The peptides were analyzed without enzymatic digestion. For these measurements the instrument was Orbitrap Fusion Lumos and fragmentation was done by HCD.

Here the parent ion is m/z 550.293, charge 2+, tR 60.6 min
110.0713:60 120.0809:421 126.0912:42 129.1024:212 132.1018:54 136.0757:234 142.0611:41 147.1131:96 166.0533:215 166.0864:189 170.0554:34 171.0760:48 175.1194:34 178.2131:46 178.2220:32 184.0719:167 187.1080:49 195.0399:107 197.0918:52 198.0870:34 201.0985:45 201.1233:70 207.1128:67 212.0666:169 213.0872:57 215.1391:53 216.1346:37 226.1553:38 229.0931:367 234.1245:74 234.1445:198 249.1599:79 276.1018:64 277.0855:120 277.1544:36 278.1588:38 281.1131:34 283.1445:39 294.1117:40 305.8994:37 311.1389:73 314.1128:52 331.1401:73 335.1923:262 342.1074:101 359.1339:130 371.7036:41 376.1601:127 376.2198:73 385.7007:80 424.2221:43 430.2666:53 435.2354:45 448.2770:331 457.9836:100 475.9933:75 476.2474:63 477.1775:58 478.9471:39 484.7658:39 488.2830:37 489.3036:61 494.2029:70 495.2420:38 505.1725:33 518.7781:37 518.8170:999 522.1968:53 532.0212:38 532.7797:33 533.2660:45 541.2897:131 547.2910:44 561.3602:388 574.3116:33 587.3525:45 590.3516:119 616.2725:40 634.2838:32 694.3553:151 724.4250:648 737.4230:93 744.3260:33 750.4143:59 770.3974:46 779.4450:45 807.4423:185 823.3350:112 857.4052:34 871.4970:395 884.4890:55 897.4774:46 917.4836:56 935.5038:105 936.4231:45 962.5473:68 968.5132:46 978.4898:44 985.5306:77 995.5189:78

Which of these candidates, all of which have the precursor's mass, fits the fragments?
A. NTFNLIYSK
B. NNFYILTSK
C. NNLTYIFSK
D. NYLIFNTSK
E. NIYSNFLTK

B
Matched b and y ions stand at 5 for A, 10 for B, 5 for C, 4 for D and 2 for E.

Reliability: 0.99
Ion assignments:
F immonium	120.0809
y1-H2O	129.1024
Y immonium	136.0757
y1	147.1131
a2	201.0985
b2-NH3	212.0666
internal LT	215.1391
y2-H2O	216.1346
b2	229.0931
y2	234.1445
internal YI-CO	249.1599
internal YI	277.1544
internal FY-CO	283.1445
internal FY	311.1389
y3	335.1923
b3-NH3	359.1339
b3	376.1601
internal FYI	424.2221
y4-H2O	430.2666
y4	448.2770
b4-NH3	522.1968
p-H2O 2+	541.2897
y5	561.3602
y6	724.4250
y7	871.4970
y8-NH3	968.5132
y8	985.5306